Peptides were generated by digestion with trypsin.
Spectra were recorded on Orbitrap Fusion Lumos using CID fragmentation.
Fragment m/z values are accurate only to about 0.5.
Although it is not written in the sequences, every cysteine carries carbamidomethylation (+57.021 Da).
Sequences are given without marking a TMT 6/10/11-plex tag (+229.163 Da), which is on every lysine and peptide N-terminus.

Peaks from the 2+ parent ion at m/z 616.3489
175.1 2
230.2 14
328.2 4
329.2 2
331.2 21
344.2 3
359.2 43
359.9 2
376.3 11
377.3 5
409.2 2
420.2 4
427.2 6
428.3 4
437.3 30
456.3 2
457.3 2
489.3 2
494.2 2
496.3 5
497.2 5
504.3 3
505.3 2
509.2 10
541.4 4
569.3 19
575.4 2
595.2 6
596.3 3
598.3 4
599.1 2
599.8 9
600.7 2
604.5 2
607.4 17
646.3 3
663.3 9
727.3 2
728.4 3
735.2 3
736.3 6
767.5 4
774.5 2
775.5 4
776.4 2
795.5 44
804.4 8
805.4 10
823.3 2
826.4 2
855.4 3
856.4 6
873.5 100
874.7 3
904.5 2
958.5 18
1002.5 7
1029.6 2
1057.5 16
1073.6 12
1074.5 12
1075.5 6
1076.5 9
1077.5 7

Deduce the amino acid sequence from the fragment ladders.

The precursor sits at m/z 616.3489 with charge 2+, so the neutral mass is 1230.683 Da.

y ions read from the C-terminal end; the starting point is water plus a proton (19.018):
y1 175.1: +156.1 = R
y3 437.3: +262.2 = maybe D + F, or D + M(+15.99), or M + M, or V + Y; order not shown
y5 663.3: +226.0 = maybe E + P, or L/I + L/I; order not shown
y7 873.5: +210.2 = maybe L/I + P; order not shown
From the last y ion to the intact peptide (MH+): 358.2 = E with the terminal +229.16

b series, N-terminal residue first, counted from a proton (1.007):
b1 359.2: +358.2 = E with the terminal +229.16
b2 456.3: +97.1 = P
b3 569.3: +113.0 = L/I
b5 795.5: +226.2 = maybe E + P, or L/I + L/I; order not shown
b6 958.5: +163.0 = Y
b7 1057.5: +99.0 = V
Final b -> MH+ less water: 156.2 = R

Partial sequence: EPL[gap 226.2]YVR. Leu and Ile weigh the same, so both are written L.

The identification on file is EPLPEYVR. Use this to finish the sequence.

226.2 = PE (calculated 226.095)
The whole peptide comes to 1230.681 Da, against 1230.683 measured.

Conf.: 99%
Marked peaks: 175.1 [y1], 437.3 [y3], 663.3 [y5], 873.5 [y7], 359.2 [b1], 456.3 [b2], 569.3 [b3], 795.5 [b5], 958.5 [b6], 1057.5 [b7], 420.2 [y3-NH3], 646.3 [y5-NH3], 855.4 [y7-H2O], 856.4 [y7-NH3], 331.2 [a1], 541.4 [a3], 767.5 [a5], 1029.6 [a7], 607.4 [precursor-H2O(2+)], 874.7 [y7 isotope]